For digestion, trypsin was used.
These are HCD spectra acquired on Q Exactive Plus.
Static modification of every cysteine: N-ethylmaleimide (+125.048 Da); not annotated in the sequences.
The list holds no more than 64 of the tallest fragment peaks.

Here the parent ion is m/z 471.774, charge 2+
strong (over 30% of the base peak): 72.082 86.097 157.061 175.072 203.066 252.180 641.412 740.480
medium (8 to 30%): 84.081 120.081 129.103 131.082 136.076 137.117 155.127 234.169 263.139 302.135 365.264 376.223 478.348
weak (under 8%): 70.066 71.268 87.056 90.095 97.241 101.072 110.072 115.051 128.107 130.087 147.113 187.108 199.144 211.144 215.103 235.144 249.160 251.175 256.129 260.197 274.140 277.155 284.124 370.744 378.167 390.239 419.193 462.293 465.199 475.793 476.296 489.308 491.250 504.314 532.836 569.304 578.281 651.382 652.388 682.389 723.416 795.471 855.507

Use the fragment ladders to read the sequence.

The precursor appears at m/z 471.774 with charge 2+; its neutral mass is 941.533 Da.

The y series goes from the C-terminus, and its starting value is water plus a proton (19.018):
y1 155.127: +136.109 = K(+8.01)
y2 252.180: +97.053 = P
y3 365.264: +113.084 = L/I
y4 478.348: +113.084 = L/I
y5 641.412: +163.064 = Y
y6 740.480: +99.068 = V
y7 855.507: +115.027 = D
What remains between the final y ion and the whole peptide (MH+)? 87.03 = S

Here is the b series, read from the N-terminus and starting from a proton (1.007):
b2 203.066: +202.059 = maybe A + M, or D + S; order not shown
b3 302.135: +99.069 = V
b4 465.199: +163.064 = Y
b5 578.281: +113.082 = L/I
Difference between MH+ less water and the last b ion: 346.25 = unidentified residues

The matching peptide is SDVYLLPK[+8.0142]; 941.531 Da is its calculated mass. The steps do not tell L from I, so the letters chosen there are not shown by the ladders.

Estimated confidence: 0.99
Labelled peaks: y1 = 155.127; y2 = 252.180; y3 = 365.264; y4 = 478.348; y5 = 641.412; y6 = 740.480; y6^2 = 370.744; y7 = 855.507; b2 = 203.066; b3 = 302.135; b4 = 465.199; b5 = 578.281; y1-H2O = 137.117; y2-H2O = 234.169; b3-H2O = 284.124; a2 = 175.072; a3 = 274.140; internal DV-CO = 187.108; internal LP = 211.144; internal DV = 215.103; internal VY-CO = 235.144; internal YL-CO = 249.160; internal VY = 263.139; internal YL = 277.155; internal VYL = 376.223; internal DVY = 378.167; internal YLL = 390.239; internal VYLL = 489.308; internal DVYL = 491.250; imm. P = 70.066; imm. V = 72.082; imm. L/I = 86.097; imm. Y = 136.076